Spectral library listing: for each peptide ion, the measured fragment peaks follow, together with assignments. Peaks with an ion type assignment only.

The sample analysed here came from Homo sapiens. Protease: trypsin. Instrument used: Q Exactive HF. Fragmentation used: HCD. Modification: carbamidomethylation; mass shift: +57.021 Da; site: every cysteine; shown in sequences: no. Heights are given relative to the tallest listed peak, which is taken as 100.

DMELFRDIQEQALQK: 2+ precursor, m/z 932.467
```text
129.1021   70.5 y1-H2O
130.0867   34.3 y1-NH3
147.1132   61.9 y1
219.0801   37.7 a2
242.1494   29.9 int IQ
247.0743   17.0 b2
257.1603   60.1 y2-H2O
258.1444   100.0 y2-NH3
275.1709   62.2 y2
313.1868   14.2 int QAL
376.1169   36.7 b3
388.2552   54.2 y3
459.2912   42.1 y4
489.2046   16.1 b4
574.7690   14.2 b9++
639.2986   25.8 b10++
716.3854   12.9 y6
738.8400   38.8 b12++
744.9058   15.0 y12++
792.3800   19.6 b6
874.9510   17.5 y14++
907.3932   35.3 b7
923.9533   54.1 precursor-NH3++
1020.4708   38.2 b8
1148.5387   50.0 b9
1249.5842   15.3 a10
1277.6034   61.0 b10
1405.6312   39.0 b11
1448.6840   32.6 a12
1476.6863   68.5 b12
1561.7672   30.9 a13
1589.7660   77.4 b13
1717.8246   21.4 b14
```
Probability correct: 0.99

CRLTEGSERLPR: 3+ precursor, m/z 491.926
```text
102.0562   12.4 imm. E
175.1189   42.0 y1
271.1824   26.9 y4++
272.1720   32.9 y2
300.1131   17.6 b2-NH3
385.2557   24.8 y3
407.7303   100.0 y7++
485.9232   29.2 precursor-H2O+++
486.2496   93.6 precursor-NH3+++
522.7728   33.6 y9++
524.3319   17.1 y4-NH3
531.2710   18.0 b4
545.2592   26.1 b9++
579.3182   53.5 y10++
601.8036   25.6 b10++
653.3720   13.3 y5-NH3
660.3159   40.3 b5
717.3398   18.4 b6
933.4103   10.6 b8
```
Probability correct: 0.99

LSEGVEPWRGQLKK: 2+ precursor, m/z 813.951
```text
129.1026   66.7 y1-H2O
147.1131   31.6 y1
173.1289   19.1 a2
183.1122   17.7 b2-H2O
274.1031   28.7 int SEG
275.2075   27.4 y2
486.2567   20.0 b5
649.3751   31.9 y11++
757.4081   45.3 y13++
804.9483   23.3 precursor-H2O++
805.4500   41.3 precursor-NH3++
1012.6110   100.0 y8
1141.6592   45.0 y9
1239.6279   17.1 b11
1352.6967   36.0 b12
```
Probability correct: 0.99

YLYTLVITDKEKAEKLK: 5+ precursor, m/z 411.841
```text
147.1137   16.1 y1
185.1651   50.0 int LV-CO
213.1604   11.9 int LV
249.1604   44.7 a2
265.1201   11.7 int YT
277.1551   39.5 b2
388.2898   7.2 y3
397.2323   9.5 y10+++
397.5642   12.1 y10+++ 13C
414.2557   8.8 y7-H2O++
434.9278   12.5 y11+++
440.2168   12.0 b3
467.9481   11.1 y12+++
487.3107   23.0 y8++
523.2515   16.0 b4-H2O
541.2715   13.0 b4
544.8211   25.0 y9++
586.3392   28.1 y10-H2O++
588.3721   13.7 y5
595.3439   100.0 y10++
651.8876   35.6 y11++
716.4667   11.3 y6
845.4998   12.5 y7
```
Probability correct: 0.99